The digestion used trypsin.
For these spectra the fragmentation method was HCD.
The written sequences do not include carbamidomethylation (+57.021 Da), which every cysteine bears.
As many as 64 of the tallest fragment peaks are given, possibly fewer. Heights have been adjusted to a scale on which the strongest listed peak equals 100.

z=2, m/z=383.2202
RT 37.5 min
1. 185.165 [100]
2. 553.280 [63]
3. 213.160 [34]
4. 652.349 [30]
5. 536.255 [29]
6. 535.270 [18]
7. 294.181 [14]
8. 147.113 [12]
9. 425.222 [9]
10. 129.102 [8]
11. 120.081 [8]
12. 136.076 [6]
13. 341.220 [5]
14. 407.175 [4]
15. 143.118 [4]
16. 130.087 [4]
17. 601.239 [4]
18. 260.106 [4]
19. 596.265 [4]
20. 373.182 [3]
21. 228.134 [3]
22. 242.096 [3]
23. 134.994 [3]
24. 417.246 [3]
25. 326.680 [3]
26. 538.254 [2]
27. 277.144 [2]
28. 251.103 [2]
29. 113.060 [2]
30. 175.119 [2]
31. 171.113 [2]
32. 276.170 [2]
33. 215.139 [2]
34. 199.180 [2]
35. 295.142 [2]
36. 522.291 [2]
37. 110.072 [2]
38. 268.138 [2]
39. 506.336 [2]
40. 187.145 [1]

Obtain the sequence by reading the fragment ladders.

Precursor at m/z 383.2202 and 2+, hence neutral mass 764.426 Da.

y series (read from the C-terminus; start 19.018, water plus a proton):
y1 147.113: +128.095 = K
y2 294.181: +147.068 = F
y3 425.222: +131.041 = M
y4 553.280: +128.058 = Q
y5 652.349: +99.069 = V
From the end of the y ladder to the whole peptide (MH+): 113.08 = L/I

With a proton (1.007) as the starting point, the b ladder from the N-terminus reads:
b2 213.160: +212.153 = a gap, perhaps L/I + V
b3 341.220: +128.060 = Q
Step from the last b ion to MH+ less water: 406.20 = residues left unassigned

Result: LVQMFK, 764.425 Da (calculated). Telling L from I takes more than these masses.

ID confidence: 0.98
Fragment assignments:
120.08,imm F
129.10,y(1)-H2O
130.09,y(1)-NH3
147.11,y(1)
185.17,a(2)
213.16,b(2)
228.13,internal-VQ
260.11,internal-QM
276.17,y(2)-H2O
277.14,y(4)^2+
294.18,y(2)
326.68,y(5)^2+
341.22,b(3)
407.18,internal-QMF
425.22,y(3)
535.27,y(4)-H2O
536.26,y(4)-NH3
553.28,y(4)
652.35,y(5)